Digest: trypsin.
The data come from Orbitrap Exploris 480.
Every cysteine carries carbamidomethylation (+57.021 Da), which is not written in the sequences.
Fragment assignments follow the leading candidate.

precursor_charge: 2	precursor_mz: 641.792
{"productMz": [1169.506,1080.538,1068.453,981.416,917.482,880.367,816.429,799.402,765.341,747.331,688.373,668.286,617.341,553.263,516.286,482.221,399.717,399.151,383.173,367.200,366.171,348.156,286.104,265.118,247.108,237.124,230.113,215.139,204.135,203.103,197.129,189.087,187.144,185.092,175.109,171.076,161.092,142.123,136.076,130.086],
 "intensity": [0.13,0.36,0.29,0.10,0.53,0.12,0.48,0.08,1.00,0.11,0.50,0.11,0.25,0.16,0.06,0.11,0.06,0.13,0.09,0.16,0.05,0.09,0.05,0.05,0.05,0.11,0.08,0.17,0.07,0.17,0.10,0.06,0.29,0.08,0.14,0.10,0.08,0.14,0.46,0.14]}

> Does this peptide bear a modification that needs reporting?
Yes, the peptide has deamidation on N7.

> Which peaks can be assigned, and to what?
130.086  y1-NH3
136.076  Y immonium
161.092  int(TS-CO)
171.076  int(TS-H2O)
187.144  a2
189.087  int(TS)
197.129  b2-H2O
204.135  y2
215.139  b2
367.200  y3
383.173  y7++
399.151  int(DPN(+0.98)A)
482.221  y4
553.263  y5
668.286  y6
747.331  y7-H2O
765.341  y7
880.367  y8
981.416  y9
1068.453  y10
1169.506  y11

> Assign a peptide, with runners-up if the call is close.
  ITSTDPN(+0.98)ADYGK, probability 0.99

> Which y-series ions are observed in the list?
y2, y3, y4, y5, y6, y7, y8, y9, y10 and y11.

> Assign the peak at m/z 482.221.
m/z 482.221 = y4; the last 4 residues (DYGK), charge 1+.